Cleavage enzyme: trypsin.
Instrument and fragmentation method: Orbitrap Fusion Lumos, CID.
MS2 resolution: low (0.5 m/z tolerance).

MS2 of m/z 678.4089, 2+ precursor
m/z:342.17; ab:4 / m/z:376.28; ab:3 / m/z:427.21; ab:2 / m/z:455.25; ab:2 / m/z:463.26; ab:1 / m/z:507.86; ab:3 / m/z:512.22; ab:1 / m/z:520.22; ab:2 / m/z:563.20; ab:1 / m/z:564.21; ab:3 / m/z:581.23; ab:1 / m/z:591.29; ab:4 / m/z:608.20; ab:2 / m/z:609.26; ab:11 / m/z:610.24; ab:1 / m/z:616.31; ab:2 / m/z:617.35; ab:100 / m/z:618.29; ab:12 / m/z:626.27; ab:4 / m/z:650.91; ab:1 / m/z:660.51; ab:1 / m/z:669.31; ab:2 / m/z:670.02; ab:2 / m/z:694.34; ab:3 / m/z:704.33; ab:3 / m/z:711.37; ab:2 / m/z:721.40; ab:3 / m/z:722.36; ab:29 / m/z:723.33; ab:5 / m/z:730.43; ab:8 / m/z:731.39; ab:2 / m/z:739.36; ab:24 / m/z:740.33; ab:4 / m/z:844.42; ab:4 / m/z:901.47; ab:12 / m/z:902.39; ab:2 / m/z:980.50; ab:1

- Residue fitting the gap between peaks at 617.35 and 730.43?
  They sit 113.08 apart, and that matches leucine or isoleucine (L/I) (residue mass 113.08).

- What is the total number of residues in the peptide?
  11 residues.

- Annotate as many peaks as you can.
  {"b3": 342.17, "y1": 376.28, "b4": 455.25, "y2": 463.26, "y8(2+)": 507.86, "b5": 512.22, "y9(2+)": 564.21, "b6-18": 608.20, "b6-17": 609.26, "b6-17 isotope": 610.24, "y4": 617.35, "y4 isotope": 618.29, "b6": 626.27, "a7": 711.37, "b7-18": 721.40, "b7-17": 722.36, "b7-17 isotope": 723.33, "y5": 730.43, "y5 isotope": 731.39, "b7": 739.36, "b7 isotope": 740.33, "y6": 844.42, "y7": 901.47, "y7 isotope": 902.39, "b10": 980.50}

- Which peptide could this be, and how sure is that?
  LDLLGNLPGSK(tmt) - secure

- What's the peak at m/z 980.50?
  Assignment for m/z 980.50: b10, i.e. the first 10 residues (LDLLGNLPGS), charge 1+.

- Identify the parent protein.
  Proliferation marker protein Ki-67 (MKI67, P46013), residues 1928 to 1938.